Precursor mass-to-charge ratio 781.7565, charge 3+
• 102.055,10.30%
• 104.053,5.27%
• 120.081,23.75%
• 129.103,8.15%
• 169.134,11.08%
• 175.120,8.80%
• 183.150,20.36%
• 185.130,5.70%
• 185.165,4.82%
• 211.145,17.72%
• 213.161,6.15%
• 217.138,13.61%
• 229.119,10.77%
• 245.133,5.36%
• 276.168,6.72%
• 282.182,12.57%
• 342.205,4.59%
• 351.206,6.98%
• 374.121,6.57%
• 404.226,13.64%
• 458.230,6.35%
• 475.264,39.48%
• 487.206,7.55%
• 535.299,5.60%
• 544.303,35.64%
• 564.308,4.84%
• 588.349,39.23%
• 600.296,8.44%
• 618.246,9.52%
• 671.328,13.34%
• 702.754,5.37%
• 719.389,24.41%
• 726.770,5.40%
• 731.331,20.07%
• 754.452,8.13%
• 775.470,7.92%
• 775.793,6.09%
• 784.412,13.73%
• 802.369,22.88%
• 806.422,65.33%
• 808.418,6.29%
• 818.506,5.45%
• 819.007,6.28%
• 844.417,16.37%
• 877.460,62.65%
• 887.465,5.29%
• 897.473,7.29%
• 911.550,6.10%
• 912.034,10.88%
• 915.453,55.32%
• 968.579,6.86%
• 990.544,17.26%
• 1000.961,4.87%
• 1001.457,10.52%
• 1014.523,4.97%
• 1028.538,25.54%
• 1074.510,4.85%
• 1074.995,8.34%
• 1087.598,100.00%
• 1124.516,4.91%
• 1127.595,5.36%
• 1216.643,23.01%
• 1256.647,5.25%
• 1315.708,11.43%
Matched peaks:
ion	m/z
y1	175.120
y2	276.168
y3	404.226
y4	475.264
y5	588.349
y6	719.389
y7	806.422
y8	877.460
y9	990.544
y10	1087.598
y10^2	544.303
y11	1216.643
y12	1315.708
b2	245.133
b5	618.246
b6	731.331
b7	844.417
b8	915.453
b9	1028.538
b11	1256.647
y10-18^2	535.299
a2	217.138
internal PL-28	183.150
internal LA	185.130
internal IV-28	185.165
internal PL	211.145
internal IV	213.161
internal VE	229.119
internal PLA	282.182
internal IVE	342.205
internal DEE	374.121
internal DEEL	487.206
immonium E	102.055
immonium M	104.053
Best candidate: LMDEELLAIVEPLASMLAQTR (prob. 99%)
Mods: none
Formula: C102H175N25O33S2
Calculated mass: 2342.2226 Da
Error: +10.7 ppm
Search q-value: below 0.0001
From protein: Tetratricopeptide repeat protein (DVU_0399, Q72F16)
Position in protein: 118-138

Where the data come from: Organisms in this study: Nitratidesulfovibrio vulgaris str. Hildenborough and Methanococcus maripaludis S2. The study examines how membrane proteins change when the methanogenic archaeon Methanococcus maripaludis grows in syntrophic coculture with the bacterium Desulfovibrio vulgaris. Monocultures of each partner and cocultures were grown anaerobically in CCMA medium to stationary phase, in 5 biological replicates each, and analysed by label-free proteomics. Conditions of this sample: material: whole cells; medium: CCMA medium, anaerobic, 37 °C; time: stationary phase. Cleavage enzyme: trypsin. How were the spectra acquired? On Orbitrap Exploris 480, using HCD.